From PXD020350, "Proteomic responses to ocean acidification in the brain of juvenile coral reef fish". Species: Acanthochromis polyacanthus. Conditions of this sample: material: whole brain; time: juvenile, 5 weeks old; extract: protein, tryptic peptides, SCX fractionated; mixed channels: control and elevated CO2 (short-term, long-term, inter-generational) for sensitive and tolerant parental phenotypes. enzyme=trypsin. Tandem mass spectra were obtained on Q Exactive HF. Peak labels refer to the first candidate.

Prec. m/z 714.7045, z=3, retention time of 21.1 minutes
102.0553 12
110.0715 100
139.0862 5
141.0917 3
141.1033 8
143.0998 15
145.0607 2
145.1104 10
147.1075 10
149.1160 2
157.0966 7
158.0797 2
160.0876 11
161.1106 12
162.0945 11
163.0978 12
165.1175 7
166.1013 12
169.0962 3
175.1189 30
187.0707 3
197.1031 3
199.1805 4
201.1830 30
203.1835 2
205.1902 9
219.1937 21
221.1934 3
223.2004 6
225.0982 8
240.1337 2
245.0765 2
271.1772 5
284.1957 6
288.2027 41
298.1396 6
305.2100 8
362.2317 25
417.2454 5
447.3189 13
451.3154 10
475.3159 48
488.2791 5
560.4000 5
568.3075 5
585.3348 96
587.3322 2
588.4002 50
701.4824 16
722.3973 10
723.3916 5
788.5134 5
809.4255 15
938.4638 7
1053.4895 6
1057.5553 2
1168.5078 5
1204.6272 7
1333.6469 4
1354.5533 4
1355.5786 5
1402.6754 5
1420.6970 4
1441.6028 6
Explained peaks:
mz,ion
175.1189,y1
288.2027,y2
417.2454,y3
488.2791,y4
585.3348,y5
722.3973,y6
809.4255,y7
938.4638,y8
1053.4895,y9
1168.5078,y10
1354.5533,y12
1441.6028,y13
362.2317,b1
475.3159,b2
588.4002,b3
701.4824,b4
788.5134,b5
1204.6272,b9
1333.6469,b10
1420.6970,b11
271.1772,y2-17
568.3075,y5-17
1402.6754,b11-18
447.3189,a2
560.4000,a3
145.0607,int(SG)
169.0962,int(PA)
187.0707,int(GE)
197.1031,int(SH-28)
225.0982,int(SH)
245.0765,int(ED)
298.1396,int(PAE)
102.0553,Imm-E
110.0715,Imm-H
305.2100,tag ion
Proposed sequence: (+304.21)-GIIISGEDDESHPAEIR (confident)
Modified residues: an iTRAQ 8-plex tag on the N-terminus; Calculated mass: 2141.0907 Da; Backbone bonds with an ion: 15 of 16; Precursor neutral mass: 2141.092 Da